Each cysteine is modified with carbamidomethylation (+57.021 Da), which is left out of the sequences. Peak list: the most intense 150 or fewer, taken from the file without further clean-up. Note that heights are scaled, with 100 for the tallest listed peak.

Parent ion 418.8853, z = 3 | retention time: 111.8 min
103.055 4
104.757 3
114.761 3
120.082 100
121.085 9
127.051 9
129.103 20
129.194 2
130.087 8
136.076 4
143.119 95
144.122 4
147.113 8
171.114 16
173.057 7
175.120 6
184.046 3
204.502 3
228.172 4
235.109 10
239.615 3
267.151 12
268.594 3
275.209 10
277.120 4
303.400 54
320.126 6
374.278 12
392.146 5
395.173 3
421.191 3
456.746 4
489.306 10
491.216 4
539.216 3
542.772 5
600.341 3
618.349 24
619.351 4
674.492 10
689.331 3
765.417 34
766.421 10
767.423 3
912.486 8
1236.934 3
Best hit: GLGDFFEDVKK
Match confidence: near certain, 99%
PTMs: none; Formula: C58H87N13O18; Calculated monoisotopic mass: 1253.6292 Da; Precursor mass error: +3.9 ppm; Intensity explained: 75%; Bonds covered: 8 of 10; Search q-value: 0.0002; Observed mass: 1253.634 Da; Termini: one end was not made by the enzyme; Residues whose order the peaks leave open: G1-L2, G3-D4
Marked peaks: immonium F 120.08, immonium F 13C 121.09, y1-H2O 129.10, y1-NH3 130.09, a2 143.12, a2 13C 144.12, y1 147.11, b2 171.11, internal-GD 173.06, internal-VK 228.17, y2 275.21, internal-FE 277.12, internal-GDF 320.13, y3 374.28, internal-FED 392.15, y7²⁺ 456.75, y4 489.31, internal-FEDV 491.22, internal-DFFE 539.22, y9²⁺ 542.77, y5-H2O 600.34, y5 618.35, y5 13C 619.35, y6 765.42, y6 13C 766.42, y6 13C2 767.42, y7 912.49

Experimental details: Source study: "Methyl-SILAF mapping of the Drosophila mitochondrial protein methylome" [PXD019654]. Taxonomy: Drosophila melanogaster. Digested with trypsin. These are HCD spectra.